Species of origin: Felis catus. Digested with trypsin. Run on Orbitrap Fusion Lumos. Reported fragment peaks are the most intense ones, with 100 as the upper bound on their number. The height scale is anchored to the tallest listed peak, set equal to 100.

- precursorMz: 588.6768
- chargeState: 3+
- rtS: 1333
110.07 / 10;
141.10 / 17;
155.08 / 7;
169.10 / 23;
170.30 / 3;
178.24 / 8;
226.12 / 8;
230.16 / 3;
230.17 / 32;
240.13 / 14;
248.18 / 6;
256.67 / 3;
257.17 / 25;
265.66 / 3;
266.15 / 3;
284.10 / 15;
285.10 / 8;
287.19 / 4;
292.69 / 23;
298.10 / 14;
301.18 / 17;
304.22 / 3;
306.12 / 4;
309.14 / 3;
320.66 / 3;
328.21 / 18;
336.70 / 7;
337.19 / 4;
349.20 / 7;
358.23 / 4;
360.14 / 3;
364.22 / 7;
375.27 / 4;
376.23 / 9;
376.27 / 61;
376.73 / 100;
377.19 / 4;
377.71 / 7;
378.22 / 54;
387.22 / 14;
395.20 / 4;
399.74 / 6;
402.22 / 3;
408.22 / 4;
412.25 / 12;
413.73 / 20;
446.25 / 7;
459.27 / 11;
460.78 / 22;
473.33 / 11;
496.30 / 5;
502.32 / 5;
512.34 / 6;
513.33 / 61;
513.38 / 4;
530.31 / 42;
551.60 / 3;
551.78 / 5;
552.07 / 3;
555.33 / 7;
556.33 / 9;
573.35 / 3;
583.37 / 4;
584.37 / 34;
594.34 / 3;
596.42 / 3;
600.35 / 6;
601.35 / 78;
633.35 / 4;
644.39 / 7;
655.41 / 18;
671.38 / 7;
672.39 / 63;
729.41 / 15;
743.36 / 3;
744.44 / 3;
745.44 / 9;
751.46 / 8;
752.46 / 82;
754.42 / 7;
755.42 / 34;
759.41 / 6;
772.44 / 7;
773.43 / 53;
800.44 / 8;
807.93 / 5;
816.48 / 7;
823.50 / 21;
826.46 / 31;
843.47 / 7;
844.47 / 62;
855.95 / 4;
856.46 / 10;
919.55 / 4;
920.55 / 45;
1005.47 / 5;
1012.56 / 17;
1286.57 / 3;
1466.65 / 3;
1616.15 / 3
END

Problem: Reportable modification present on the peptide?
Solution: Yep: a TMT 6/10/11-plex tag on the N-terminus and a TMT 6/10/11-plex tag on K15.

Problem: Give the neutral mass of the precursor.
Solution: 1763.009 Da, the result of (m/z minus 1.00728) times 3.

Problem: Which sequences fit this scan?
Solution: (+229.16)-GATAAATAPAPAAHK(+229.16) (confidence 99%)

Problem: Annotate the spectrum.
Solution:
- 376.73: y5^2
- 752.46: y5
- 601.35: b5
- 672.39: b6
- 844.47: b8
- 376.27: y1
- 513.33: y2
- 773.43: b7
- 920.55: y7
- 530.31: b4
- 584.37: y3
- 755.42: b7-18
- 230.17: whole tag
- 826.46: b8-18
- 257.17: y2^2
- 169.10: internal AP
- 292.69: y3^2
- 460.78: y7^2
- 823.50: y6
- 655.41: y4
- 328.21: y4^2
- 141.10: internal AP-28
- 1012.56: b10
- 240.13: internal APA
- 412.25: y6^2
- 459.27: b3
- 110.07: imm(H)
- 745.44: a7
- 816.48: a8
- 644.39: a6
- 502.32: a4
- 496.30: y8^2
- 358.23: b2
- 377.19: internal PAAH
- 287.19: b1
- 337.19: internal APAP
- 408.22: internal PAPAA
- 266.15: internal PAP
- 573.35: a5

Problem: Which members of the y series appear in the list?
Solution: y1, y2, y3, y4, y5, y6, y7 and y8.

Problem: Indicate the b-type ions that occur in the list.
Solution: b1, b2, b3, b4, b5, b6, b7, b8 and b10.